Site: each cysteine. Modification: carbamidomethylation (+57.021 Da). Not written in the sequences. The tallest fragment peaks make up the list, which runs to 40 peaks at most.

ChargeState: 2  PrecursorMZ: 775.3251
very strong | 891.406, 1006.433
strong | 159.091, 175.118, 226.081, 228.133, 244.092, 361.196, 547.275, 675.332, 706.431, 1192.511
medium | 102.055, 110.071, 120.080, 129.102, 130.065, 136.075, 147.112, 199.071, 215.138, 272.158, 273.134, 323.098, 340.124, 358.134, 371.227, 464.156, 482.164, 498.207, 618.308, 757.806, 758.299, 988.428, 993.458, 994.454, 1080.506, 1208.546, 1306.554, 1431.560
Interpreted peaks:
y1 175.118
y2 361.196
y3 547.275
y4 618.308
y5 675.332
y7 891.406
y8 1006.433
y9 1192.511
y10 1306.554
b2 244.092
b3 358.134
y8-H2O 988.428
b2-H2O 226.081
b3-H2O 340.124
a1 102.055
immonium W 159.091
First choice: ENNWDDTGAWWR 99%
Molecular formula: C69H88N20O22
Precursor error: -1.6 ppm
Matched intensity: 65%
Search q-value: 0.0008
Measured neutral mass: 1548.636 Da
Stretches of unproven order: E1-N2, D6-T7

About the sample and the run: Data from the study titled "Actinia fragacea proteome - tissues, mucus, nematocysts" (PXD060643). Sample: Actinia fragacea. Recorded for this sample: extract: SDT buffer protein extract, trypsin digest. Proteolysis was carried out with trypsin. Mass spectrometer: Q Exactive HF. Fragmentation method: HCD.